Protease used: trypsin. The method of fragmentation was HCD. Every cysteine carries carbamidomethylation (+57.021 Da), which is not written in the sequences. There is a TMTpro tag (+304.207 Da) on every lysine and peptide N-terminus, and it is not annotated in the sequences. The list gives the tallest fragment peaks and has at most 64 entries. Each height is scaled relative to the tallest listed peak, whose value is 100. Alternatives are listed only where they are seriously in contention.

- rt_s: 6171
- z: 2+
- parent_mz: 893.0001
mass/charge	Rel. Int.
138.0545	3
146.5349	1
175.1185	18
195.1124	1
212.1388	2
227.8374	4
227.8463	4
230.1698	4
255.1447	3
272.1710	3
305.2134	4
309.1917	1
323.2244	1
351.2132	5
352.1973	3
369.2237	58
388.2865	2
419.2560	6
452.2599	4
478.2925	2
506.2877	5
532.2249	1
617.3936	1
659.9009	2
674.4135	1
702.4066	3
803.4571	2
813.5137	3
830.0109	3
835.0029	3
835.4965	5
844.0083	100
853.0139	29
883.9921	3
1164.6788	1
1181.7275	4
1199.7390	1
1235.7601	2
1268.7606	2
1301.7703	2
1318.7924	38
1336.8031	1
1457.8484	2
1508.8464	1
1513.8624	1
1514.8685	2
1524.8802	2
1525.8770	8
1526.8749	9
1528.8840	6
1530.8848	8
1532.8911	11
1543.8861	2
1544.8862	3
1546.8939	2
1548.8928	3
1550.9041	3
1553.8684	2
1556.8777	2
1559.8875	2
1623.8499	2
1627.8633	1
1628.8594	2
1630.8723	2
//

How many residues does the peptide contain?
Residue count: 10.

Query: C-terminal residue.
Arginine (R)

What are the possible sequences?
1) NSPVTKT(+79.97)PPR | 0.99

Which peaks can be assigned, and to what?
175.1185 [y1], 272.1710 [y2], 369.2237 [y3], 419.2560 [b1], 506.2877 [b2], 702.4066 [b4], 803.4571 [b5], 1235.7601 [b6], 255.1447 [y2-17], 351.2132 [y3-18], 352.1973 [y3-17], 452.2599 [y4-98], 532.2249 [y4-18], 1181.7275 [y8-98], 1268.7606 [y9-98], 1318.7924 [b7-98], 659.9009 [b7-98^2], 478.2925 [a2], 674.4135 [a4], 844.0083 [parent-98^2], 883.9921 [parent-18^2], 195.1124 [internal PP], 305.2134 [tag ion]